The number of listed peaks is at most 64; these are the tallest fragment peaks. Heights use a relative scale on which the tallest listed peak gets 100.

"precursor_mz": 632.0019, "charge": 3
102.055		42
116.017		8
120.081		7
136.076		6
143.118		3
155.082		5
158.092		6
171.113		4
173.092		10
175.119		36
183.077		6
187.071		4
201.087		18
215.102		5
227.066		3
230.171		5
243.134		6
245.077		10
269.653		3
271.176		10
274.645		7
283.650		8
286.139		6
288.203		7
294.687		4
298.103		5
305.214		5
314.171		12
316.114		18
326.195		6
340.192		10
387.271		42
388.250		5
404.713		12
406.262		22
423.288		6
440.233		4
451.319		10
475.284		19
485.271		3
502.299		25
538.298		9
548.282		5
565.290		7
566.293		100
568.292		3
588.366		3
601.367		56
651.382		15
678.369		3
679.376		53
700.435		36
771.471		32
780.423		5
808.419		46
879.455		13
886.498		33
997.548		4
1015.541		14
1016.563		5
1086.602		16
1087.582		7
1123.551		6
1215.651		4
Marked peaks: y1 175.119; y2 288.203; y3 387.271; y4 502.299; y5 601.367; y6 700.435; y7 771.471; y8 886.498; y9 1015.541; b1 406.262; b2 566.293; b3 679.376; b4 808.419; b5 879.455; y1-NH3 158.092; y2-NH3 271.176; y4-NH3 485.271; b2-H2O 548.282; a2 538.298; a3 651.382; a4 780.423; int. AV-CO 143.118; int. AV 171.113; int. EA-CO 173.092; int. EA-H2O 183.077; int. DA 187.071; int. EA 201.087; int. VD 215.102; int. ED-H2O 227.066; int. IE 243.134; int. ED 245.077; int. DAV 286.139; int. AED-H2O 298.103; int. IEA 314.171; int. AED 316.114; Imm-E 102.055; tag ion 305.214
First choice: (tmtpro)-TC(cam)IEAEDAVVDVLR (confidence 99%)
Modifications: a TMTpro tag on the N-terminus and carbamidomethylation on C2
Elemental formula: C74[13C]7H137N19[15N]2O28S
Mass error: +0.0 ppm
Share of listed intensity explained: 80%
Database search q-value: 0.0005
Measured neutral mass: 1892.984 Da

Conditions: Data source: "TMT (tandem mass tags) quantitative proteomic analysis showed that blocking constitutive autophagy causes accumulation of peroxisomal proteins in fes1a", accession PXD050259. Species sampled: Arabidopsis thaliana. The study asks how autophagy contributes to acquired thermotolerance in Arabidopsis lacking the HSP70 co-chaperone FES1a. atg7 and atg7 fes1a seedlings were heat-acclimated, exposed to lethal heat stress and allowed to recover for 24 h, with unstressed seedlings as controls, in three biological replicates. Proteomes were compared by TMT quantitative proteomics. The sample: material: seedlings; medium: MS solid medium. Enzymatic digestion was performed using trypsin. Acquisition details: instrument Q Exactive HF, fragmentation HCD.